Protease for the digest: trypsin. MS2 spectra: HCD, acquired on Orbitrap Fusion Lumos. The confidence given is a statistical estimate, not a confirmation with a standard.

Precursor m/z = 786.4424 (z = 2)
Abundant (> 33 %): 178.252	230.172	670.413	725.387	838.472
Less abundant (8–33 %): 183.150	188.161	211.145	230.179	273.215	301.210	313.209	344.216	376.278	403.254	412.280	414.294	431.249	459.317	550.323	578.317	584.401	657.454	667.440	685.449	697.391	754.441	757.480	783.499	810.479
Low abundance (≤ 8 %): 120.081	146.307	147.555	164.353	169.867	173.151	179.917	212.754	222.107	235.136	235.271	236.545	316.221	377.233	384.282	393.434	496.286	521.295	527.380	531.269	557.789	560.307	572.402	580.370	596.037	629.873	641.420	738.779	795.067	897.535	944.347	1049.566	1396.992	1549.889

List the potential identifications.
{"(tmt)-NSFFLPNM(ox)K(tmt)": "99%"}

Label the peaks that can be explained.
m/z 230.17: cleaved tag
m/z 725.39: b4+
m/z 670.41: y4-CH4SO+
m/z 838.47: b5+
m/z 578.32: b3+
m/z 431.25: b2+
m/z 376.28: y1+
m/z 344.22: b1+
m/z 754.44: precursor-CH4SO++
m/z 550.32: a3+
m/z 697.39: a4+
m/z 403.25: a2+
m/z 783.50: y5-CH4SO+
m/z 459.32: y2-CH4SO+
m/z 810.48: a5+
m/z 316.22: a1+
m/z 1049.57: b7+
m/z 120.08: imm(F)
m/z 560.31: b3-H2O+